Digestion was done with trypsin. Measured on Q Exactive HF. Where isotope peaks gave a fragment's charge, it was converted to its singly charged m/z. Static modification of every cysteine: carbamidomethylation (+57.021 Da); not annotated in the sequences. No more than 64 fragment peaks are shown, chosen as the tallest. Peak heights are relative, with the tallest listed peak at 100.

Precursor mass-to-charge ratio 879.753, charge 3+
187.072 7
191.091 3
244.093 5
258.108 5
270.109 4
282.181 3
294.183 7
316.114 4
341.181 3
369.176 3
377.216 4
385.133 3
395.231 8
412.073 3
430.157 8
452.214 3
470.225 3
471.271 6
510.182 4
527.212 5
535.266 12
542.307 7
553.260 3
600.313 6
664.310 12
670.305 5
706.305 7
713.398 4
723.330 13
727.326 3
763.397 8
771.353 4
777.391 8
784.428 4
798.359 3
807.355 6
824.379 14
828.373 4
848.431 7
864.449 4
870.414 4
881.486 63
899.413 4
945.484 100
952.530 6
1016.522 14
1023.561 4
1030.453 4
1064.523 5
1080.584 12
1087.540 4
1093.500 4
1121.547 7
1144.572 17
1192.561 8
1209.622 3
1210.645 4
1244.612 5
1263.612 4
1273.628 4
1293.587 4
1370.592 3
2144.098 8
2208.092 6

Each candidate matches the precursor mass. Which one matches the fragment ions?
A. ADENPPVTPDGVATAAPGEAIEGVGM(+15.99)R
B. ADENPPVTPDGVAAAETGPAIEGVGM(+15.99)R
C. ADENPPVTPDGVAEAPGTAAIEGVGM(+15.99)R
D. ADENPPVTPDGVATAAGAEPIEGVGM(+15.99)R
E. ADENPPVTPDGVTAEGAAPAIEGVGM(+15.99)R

Candidate E.

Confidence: high, 99%
Marked peaks: 187.072 is b2, 244.093 is int. EN, 258.108 is int. AEG, 270.109 is int. PDG, 282.181 is int. PAI, 294.183 is int. PPV, 316.114 is b3, 369.176 is int. PDGV, 395.231 is int. PPVT, 430.157 is b4, 470.225 is int. PDGVT, 471.271 is y5-CH4SO, 510.182 is b5-NH3, 527.212 is b5, 535.266 is y5, 600.313 is y6-CH4SO, 664.310 is y6, 706.305 is b7-NH3, 713.398 is y7-CH4SO, 723.330 is b7, 777.391 is y7, 784.428 is y8-CH4SO, 807.355 is b8-NH3, 824.379 is b8, 848.431 is y8, 881.486 is y9-CH4SO, 945.484 is y9, 1016.522 is y10, 1023.561 is y11-CH4SO, 1080.584 is y12-CH4SO, 1087.540 is y11, 1144.572 is y12, 1192.561 is b12, 1209.622 is y13-CH4SO, 1273.628 is y13, 1293.587 is b13, 2144.098 is y23-CH4SO, 2208.092 is y23